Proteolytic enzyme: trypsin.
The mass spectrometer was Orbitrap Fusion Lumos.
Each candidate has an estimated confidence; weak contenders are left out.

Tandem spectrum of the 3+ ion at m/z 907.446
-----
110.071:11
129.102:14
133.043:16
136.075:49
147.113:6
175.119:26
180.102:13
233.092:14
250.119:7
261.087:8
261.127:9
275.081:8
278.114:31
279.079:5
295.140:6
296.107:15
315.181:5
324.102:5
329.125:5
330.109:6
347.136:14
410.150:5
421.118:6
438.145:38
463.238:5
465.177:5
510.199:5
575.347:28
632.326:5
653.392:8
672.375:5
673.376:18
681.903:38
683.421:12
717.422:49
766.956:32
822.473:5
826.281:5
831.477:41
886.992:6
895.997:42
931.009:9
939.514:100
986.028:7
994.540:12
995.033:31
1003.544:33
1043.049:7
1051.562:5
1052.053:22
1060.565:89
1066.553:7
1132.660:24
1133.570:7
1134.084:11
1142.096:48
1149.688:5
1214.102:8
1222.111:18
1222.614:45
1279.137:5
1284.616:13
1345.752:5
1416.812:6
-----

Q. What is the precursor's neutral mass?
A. 2719.316 Da, i.e. (m/z − 1.00728) × 3.

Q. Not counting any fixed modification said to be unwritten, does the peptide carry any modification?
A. Yes. Modification list: carbamidomethylation on C3.

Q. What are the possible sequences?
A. YNC[Carbamidomethyl]YNQSEEVAGGVPVNRPNVVVR (99%)

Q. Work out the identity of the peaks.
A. 133.043 imm(C(cam)) | 136.075 imm(Y) | 175.119 y_1 | 250.119 a_2 | 261.087 b_2-NH3 | 275.081 internal NC[Carbamidomethyl] | 278.114 b_2 | 296.107 internal C[Carbamidomethyl]Y-CO | 324.102 internal C[Carbamidomethyl]Y | 410.150 a_3 | 421.118 b_3-NH3 | 438.145 b_3 | 575.347 y_10²⁺ | 653.392 y_12²⁺ | 681.903 y_13²⁺ | 683.421 y_6 | 717.422 y_14²⁺ | 766.956 y_15²⁺ | 822.473 y_16-H2O²⁺ | 826.281 b_6-NH3 | 831.477 y_16²⁺ | 886.992 y_17-H2O²⁺ | 895.997 y_17²⁺ | 931.009 y_18-NH3²⁺ | 939.514 y_18²⁺ | 994.540 y_19-H2O²⁺ | 995.033 y_19-NH3²⁺ | 1003.544 y_19²⁺ | 1051.562 y_20-H2O²⁺ | 1052.053 y_20-NH3²⁺ | 1060.565 y_20²⁺ | 1132.660 y_10-NH3 | 1142.096 y_21²⁺ | 1149.688 y_10 | 1222.111 y_22²⁺ | 1222.614 y_22²⁺ iso1 | 1279.137 y_23²⁺ | 1416.812 y_14-NH3

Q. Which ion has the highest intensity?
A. m/z 939.514 is identified as y_18²⁺, representing the last 18 residues (SEEVAGGVPVNRPNVVVR), charge 2+.

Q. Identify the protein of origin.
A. Uncharacterized protein (CUB97_09340, A0A2M8MB08), residues 633 to 656.

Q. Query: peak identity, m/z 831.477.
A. That's y_16²⁺ at m/z 831.477, in other words the last 16 residues (EVAGGVPVNRPNVVVR), charge 2+.

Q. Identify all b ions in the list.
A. b2 and b3.